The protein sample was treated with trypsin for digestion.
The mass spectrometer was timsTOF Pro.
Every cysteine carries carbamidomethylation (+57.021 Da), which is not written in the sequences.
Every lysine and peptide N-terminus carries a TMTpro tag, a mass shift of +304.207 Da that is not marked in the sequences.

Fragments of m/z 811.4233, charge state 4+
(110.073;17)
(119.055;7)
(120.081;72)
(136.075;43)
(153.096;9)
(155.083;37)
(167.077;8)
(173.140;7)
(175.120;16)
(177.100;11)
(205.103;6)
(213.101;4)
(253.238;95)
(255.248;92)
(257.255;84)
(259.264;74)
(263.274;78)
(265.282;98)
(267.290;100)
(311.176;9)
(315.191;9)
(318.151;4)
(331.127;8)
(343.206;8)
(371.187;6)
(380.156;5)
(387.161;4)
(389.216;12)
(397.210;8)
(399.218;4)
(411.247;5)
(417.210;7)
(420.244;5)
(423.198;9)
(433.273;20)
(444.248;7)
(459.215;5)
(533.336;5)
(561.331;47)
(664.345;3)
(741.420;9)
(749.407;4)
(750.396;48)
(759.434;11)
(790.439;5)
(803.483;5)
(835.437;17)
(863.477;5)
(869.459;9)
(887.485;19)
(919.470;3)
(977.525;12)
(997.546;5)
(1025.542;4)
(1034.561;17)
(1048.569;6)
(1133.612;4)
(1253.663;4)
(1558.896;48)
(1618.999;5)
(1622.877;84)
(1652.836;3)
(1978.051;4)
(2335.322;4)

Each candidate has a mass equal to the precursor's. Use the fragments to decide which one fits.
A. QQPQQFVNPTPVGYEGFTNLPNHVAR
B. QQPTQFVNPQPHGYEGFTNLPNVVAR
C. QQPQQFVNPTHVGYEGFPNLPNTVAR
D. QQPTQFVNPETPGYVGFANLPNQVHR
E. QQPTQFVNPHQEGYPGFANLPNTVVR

(D)
Matches among the b and y ions: 3 for A, 7 for B, 3 for C, 13 for D and 8 for E.

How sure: almost certain
Interpreted peaks: 175.120: y(1) +R, 411.247: y(3) +VH, 750.396: y(6) +PNQ, 863.477: y(7) +L, 977.525: y(8) +N, 1048.569: y(9) +A, 399.218: y(10)³⁺ +F, 433.273: b(1) +Q, 561.331: b(2) +Q, 759.434: b(4) +PT, 887.485: b(5) +Q, 1034.561: b(6) +F, 1133.612: b(7) +V, 741.420: b(4)-H2O, 533.336: a(2), 417.210: int PGYV, 110.073: imm(H), 120.081: imm(F), 136.075: imm(Y)